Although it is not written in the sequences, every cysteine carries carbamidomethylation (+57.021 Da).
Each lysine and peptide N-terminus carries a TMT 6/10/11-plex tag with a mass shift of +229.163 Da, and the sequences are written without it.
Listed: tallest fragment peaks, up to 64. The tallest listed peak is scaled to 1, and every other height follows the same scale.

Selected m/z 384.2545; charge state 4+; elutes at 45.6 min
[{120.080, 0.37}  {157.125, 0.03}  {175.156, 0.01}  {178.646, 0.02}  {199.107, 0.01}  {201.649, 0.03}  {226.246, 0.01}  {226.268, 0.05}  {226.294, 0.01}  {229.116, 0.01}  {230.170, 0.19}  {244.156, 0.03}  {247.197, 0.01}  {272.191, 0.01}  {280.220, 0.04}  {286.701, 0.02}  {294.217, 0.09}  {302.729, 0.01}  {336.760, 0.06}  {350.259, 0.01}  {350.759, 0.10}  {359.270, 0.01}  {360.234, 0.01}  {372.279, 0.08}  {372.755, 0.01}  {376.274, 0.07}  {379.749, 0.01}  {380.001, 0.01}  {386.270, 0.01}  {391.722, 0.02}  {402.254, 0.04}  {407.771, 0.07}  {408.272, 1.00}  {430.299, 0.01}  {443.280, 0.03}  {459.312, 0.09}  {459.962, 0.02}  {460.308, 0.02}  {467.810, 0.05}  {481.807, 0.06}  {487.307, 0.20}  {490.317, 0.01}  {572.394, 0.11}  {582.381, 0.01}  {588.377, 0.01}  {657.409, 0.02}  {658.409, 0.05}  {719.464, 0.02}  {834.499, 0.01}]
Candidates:
1. KIDFLT(-18.01)K (confidence 0.90)
Monoisotopic mass: 1532.9899 Da
Precursor error: -0.6 ppm
Explained intensity: 68%
From protein: Prefoldin subunit 5 (PFDN5, Q99471)
Residues: 106-112
Species: Homo sapiens
Observed mass: 1532.989 Da
Stretches of unproven order: none
Labelled peaks:
ion	m/z
y1	376.274
y2	459.312
y3	572.394
y3^2	286.701
y4	719.464
y4^2	360.234
y5	834.499
b1^2	294.217
b2^2	350.759
b3^2	408.272
b4^2	481.807
precursor-H2O^4	379.749
precursor-NH3^4	380.001
internal-ID	229.116
immonium F	120.080
tag ion	230.170

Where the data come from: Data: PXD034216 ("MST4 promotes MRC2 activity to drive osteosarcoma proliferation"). Organism: Homo sapiens. The sample: strain: SaOS-2; material: osteosarcoma cells; tmt mix: MST4 overexpression and empty vector control, three replicates each. The proteins had been digested by trypsin. Mass spectrometer: Orbitrap Fusion. Fragmentation method: HCD.